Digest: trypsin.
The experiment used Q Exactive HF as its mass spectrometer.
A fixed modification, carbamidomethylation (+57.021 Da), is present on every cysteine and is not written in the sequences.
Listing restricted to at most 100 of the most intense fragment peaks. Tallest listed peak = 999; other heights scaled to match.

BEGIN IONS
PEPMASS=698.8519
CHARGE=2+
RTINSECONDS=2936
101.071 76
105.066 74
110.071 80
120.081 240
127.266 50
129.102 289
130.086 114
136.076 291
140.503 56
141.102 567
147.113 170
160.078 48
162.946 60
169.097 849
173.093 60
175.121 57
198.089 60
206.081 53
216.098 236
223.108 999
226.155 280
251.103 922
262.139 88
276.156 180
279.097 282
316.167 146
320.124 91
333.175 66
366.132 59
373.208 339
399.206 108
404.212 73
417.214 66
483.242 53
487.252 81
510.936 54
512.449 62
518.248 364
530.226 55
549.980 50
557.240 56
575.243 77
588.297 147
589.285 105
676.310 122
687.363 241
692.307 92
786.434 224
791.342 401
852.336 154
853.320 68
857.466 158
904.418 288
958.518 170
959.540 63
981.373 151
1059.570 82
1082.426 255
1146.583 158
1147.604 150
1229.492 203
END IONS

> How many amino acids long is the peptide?
Length: 13 residues.

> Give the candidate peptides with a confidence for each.
SYSTTAVVTNPKE - very high

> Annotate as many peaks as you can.
136.076 Imm-Y, 223.108 a2, 251.103 b2, 276.156 y2, 320.124 b3-18, 373.208 y3, 487.252 y4, 588.297 y5, 687.363 y6, 786.434 y7, 857.466 y8, 958.518 y9, 1059.570 y10, 1146.583 y11

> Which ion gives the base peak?
At m/z 223.108: a2, corresponding to the first 2 residues (SY), charge 1+, minus CO.